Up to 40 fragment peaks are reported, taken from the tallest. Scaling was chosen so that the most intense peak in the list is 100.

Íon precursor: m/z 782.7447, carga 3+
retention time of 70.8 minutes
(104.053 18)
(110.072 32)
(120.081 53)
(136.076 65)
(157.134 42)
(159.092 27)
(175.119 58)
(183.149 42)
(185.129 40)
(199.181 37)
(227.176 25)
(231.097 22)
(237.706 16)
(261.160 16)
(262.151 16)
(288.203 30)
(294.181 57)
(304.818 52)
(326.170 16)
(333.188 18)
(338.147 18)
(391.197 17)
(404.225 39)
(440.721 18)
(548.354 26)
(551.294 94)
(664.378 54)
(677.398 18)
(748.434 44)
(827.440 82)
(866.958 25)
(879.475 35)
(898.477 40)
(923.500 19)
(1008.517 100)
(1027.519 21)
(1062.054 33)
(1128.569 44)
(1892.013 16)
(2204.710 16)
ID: ALLLHEAMEPLTEAYLFAASR (almost certain)
Elemental formula: C107H168N26O31S | Precursor mass error: +1.4 ppm | Bonds covered: 16 of 20 | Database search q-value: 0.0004 | Observed mass: 2345.212 Da | Residues the ladder does not order: A1-L2, L3-H5, P10-L11
Annotation: {"175.119": "y1", "262.151": "y2", "333.188": "y3", "404.225": "y4", "551.294": "y5", "664.378": "y6", "827.440": "y7", "898.477": "y8", "1027.519": "y9", "1128.569": "y10", "185.129": "b2", "548.354": "b5", "677.398": "b6", "748.434": "b7", "879.475": "b8", "1008.517": "b9", "157.134": "a2", "199.181": "LL-CO internal", "227.176": "LL internal", "231.097": "TE internal", "261.160": "LF internal", "338.147": "HEA internal", "104.053": "immonium M", "110.072": "immonium H", "120.081": "immonium F", "136.076": "immonium Y"}

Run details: Proteolytic enzyme: trypsin. Measurements were performed with Q Exactive as the instrument.